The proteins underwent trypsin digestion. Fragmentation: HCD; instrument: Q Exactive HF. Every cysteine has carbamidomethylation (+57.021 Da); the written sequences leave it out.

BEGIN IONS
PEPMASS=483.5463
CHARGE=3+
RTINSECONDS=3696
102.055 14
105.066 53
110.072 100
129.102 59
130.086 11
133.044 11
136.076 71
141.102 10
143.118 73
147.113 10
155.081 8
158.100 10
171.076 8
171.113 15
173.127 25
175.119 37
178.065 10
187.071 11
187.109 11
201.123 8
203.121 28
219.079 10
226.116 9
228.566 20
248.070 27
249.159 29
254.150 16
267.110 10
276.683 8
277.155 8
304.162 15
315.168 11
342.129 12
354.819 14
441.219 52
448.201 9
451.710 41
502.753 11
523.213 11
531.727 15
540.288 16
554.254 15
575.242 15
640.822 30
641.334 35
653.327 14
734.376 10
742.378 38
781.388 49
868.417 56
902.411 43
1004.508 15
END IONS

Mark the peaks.
175.119 is y1; 304.162 is y2; 441.219 is y3; 540.288 is y4; 641.334 is y5; 742.378 is y6; 902.411 is y7; 451.710 is y7^2; 531.727 is y8^2; 575.242 is y9^2; 187.071 is b2; 523.213 is y8-NH3^2; 102.055 is a1; 110.072 is H immonium; 133.044 is C(cam) immonium

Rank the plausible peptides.
1) EGLSCCTTVHER: 99%

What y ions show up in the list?
y1, y2, y3, y4, y5, y6, y7, y8 and y9.

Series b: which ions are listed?
b2.

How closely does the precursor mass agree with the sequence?
Referenced to the computed m/z of 483.5467, the error is -0.9 ppm.

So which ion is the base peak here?
That's H immonium at m/z 110.072, in other words the immonium ion of histidine.